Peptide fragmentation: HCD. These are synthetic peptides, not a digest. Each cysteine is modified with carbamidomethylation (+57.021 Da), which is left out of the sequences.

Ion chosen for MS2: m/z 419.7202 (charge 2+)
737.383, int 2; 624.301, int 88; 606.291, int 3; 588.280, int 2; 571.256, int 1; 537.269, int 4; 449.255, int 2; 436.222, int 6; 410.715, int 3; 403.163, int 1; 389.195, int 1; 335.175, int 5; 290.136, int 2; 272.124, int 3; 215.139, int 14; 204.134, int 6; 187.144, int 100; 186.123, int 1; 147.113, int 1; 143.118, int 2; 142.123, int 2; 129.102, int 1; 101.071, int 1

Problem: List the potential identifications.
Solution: TISTTMGK
Assignment confidence: 0.99

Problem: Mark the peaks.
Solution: 187.144 = a2, 624.301 = y6, 215.139 = b2, 204.134 = y2, 436.222 = y4, 335.175 = y3, 537.269 = y5, 272.124 = internal STT-18, 606.291 = y6-18, 410.715 = precursor-18^2+, 290.136 = internal STT, 737.383 = y7, 186.123 = y2-18, 129.102 = y1-18, 147.113 = y1

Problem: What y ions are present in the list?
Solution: y1, y2, y3, y4, y5, y6 and y7.

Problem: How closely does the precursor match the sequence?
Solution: Expected m/z 419.7206; deviation -0.9 ppm.

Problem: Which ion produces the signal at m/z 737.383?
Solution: At m/z 737.383 the ion is y7, which denotes the last 7 residues (ISTTMGK), charge 1+.

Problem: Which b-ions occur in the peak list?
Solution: b2.